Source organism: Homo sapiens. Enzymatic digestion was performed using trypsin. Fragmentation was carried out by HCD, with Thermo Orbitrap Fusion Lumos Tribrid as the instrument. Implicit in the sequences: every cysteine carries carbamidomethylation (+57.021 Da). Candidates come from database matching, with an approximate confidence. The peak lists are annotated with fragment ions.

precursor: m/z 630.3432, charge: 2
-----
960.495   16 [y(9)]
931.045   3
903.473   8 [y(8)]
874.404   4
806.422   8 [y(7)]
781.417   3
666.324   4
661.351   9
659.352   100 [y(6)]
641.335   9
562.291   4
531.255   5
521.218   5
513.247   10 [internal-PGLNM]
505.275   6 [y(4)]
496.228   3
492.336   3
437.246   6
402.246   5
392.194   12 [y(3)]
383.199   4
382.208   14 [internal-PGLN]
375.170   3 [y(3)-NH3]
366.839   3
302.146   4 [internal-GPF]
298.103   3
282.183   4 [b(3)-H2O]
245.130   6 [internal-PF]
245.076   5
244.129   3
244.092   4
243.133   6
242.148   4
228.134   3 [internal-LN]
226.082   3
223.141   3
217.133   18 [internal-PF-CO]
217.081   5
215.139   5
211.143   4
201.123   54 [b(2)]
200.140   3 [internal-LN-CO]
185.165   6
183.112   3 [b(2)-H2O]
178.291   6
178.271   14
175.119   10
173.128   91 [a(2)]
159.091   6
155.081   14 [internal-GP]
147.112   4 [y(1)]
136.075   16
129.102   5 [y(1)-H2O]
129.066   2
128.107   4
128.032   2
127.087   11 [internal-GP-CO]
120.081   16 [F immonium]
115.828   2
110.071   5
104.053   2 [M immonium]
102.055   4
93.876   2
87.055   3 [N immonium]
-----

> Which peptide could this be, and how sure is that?
SLVGPFPGLNMK
Probability correct: 99%
Alternatives: none found

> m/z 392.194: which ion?
At m/z 392.194: y(3), corresponding to the last 3 residues (NMK), charge 1+.

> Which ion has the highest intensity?
The peak at m/z 659.352 comes from y(6), that is, the last 6 residues (PGLNMK), charge 1+.

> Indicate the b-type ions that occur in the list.
b2.

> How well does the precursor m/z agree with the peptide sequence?
The computed m/z is 630.3445; the error is therefore -2.0 ppm.